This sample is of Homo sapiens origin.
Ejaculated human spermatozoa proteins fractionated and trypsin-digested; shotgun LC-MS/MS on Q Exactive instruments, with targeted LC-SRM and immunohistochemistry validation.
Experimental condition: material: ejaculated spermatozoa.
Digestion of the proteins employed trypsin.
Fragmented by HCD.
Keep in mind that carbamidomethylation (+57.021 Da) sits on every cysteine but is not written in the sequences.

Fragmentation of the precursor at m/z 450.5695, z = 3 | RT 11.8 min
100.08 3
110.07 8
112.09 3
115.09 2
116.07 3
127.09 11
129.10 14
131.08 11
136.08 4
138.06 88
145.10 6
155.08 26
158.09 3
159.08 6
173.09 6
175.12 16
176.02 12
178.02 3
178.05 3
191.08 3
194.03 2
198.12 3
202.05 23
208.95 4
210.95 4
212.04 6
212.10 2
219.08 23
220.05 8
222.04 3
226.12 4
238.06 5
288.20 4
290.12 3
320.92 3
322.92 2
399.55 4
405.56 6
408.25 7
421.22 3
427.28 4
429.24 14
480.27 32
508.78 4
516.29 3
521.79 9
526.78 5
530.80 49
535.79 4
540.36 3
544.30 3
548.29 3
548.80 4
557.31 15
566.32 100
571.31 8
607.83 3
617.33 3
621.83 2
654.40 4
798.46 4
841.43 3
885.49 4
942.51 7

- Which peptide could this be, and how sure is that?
  AM(ox)ATGSGSNLRLR, very high, 99%

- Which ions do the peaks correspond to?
  175.12 → y1 +R
288.20 → y2 +L
408.25 → y7 2+
480.27 → y9 2+ +GS
530.80 → y10 2+ +T
566.32 → y11 2+ +A
219.08 → b2 +AM(ox)
290.12 → b3 +A
158.09 → y1-NH3
427.28 → y3-NH3
540.36 → y4-NH3
654.40 → y5-NH3
798.46 → y7-NH3
885.49 → y8-NH3
942.51 → y9-NH3
521.79 → y10-H2O 2+
557.31 → y11-H2O 2+
155.08 → b2-CH4SO
226.12 → b3-CH4SO
191.08 → a2
429.24 → p-CH4SO 3+
131.08 → int(TG-CO)
145.10 → int(AT-CO)
159.08 → int(TG)
173.09 → int(AT)
112.09 → imm R-NH3

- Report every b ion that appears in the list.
  b2 and b3.

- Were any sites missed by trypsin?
  1, on the C-terminal side of R11.

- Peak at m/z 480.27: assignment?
  The ion y9 2+ gives the peak at m/z 480.27; it corresponds to the last 9 residues (GSGSNLRLR), charge 2+.